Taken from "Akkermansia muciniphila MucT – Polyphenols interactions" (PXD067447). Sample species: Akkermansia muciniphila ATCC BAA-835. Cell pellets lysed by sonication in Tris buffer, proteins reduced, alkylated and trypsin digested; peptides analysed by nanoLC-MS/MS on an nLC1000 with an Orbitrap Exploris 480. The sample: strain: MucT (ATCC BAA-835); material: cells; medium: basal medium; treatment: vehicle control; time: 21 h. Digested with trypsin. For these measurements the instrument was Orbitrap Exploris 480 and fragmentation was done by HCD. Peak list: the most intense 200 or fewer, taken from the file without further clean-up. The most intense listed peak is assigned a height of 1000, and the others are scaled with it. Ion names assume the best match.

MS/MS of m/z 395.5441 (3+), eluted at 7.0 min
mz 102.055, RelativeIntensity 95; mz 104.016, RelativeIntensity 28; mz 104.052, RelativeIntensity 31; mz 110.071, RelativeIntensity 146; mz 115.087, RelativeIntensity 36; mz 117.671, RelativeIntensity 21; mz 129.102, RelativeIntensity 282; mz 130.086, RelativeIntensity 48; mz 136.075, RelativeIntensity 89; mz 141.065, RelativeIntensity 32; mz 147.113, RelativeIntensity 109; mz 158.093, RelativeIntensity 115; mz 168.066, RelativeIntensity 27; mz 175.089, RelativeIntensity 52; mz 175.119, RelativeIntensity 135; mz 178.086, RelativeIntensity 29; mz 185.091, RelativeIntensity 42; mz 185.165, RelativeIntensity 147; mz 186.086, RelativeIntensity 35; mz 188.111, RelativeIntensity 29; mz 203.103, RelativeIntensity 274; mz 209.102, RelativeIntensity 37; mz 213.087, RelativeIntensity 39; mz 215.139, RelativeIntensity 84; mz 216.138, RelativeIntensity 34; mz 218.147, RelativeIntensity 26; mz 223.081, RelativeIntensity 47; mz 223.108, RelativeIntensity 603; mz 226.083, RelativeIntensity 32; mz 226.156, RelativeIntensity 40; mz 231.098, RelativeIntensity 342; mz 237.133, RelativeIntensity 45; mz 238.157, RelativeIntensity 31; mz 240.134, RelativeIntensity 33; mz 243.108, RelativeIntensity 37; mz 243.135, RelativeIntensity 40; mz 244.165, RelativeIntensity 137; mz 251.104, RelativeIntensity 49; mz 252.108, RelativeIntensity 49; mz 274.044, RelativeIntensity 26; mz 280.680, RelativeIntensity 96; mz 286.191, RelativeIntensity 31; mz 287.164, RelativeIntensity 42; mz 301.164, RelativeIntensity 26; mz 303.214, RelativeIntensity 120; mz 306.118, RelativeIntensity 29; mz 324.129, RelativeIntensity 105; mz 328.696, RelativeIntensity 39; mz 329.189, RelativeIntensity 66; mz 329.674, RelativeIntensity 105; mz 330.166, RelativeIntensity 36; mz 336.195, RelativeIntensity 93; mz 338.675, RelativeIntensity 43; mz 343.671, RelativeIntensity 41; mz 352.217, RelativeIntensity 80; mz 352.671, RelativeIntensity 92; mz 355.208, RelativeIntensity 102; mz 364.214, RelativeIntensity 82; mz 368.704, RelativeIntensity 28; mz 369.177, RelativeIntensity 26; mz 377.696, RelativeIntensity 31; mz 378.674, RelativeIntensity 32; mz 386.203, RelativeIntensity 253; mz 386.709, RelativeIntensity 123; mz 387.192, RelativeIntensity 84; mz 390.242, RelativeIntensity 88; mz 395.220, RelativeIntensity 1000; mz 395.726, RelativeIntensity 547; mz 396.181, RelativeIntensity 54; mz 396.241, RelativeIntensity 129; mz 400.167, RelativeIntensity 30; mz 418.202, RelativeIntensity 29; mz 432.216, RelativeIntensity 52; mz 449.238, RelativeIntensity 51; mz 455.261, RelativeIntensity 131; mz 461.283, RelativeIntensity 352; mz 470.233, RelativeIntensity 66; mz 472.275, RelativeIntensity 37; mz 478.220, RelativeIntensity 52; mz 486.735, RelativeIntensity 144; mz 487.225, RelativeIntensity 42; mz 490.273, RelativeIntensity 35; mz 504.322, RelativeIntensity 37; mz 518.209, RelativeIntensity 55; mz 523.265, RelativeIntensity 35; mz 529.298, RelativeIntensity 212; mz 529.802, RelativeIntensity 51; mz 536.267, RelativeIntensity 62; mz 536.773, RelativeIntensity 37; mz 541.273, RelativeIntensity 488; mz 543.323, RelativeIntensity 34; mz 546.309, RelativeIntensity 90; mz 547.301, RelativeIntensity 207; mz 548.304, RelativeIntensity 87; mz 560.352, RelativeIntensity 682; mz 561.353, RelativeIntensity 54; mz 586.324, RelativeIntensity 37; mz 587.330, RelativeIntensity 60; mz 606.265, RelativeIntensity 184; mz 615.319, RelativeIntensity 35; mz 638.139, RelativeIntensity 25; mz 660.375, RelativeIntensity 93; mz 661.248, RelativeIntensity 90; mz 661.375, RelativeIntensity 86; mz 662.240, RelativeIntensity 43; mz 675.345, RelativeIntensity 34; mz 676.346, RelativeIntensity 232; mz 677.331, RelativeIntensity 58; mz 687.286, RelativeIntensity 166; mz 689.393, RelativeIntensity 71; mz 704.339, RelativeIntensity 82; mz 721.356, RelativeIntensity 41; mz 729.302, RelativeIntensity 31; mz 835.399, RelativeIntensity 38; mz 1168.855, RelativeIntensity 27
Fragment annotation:
ion	m/z
y1	147.113
y2	244.165
y4	455.261
y6	721.356
y7	835.399
y7^2+	418.202
y8^2+	486.735
y9^2+	536.267
b5^2+	301.164
y1-H2O	129.102
y1-NH3	130.086
y2-H2O	226.156
y6-NH3	704.339
y6-NH3^2+	352.671
y8-NH3^2+	478.220
a2	185.165
immonium E	102.055
immonium H	110.071
y9^2+ isotope	536.773
Putative IDs:
1) LVHNHEPNPK (prob. 0.90)
PTMs: none | Chemical formula: C52H81N17O15 | Theoretical neutral mass: 1183.6098 Da | Mass error: +0.6 ppm | Matched intensity: 15% | Cleavages seen: 8 of 9 | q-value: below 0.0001 | Protein's organism: Akkermansia muciniphila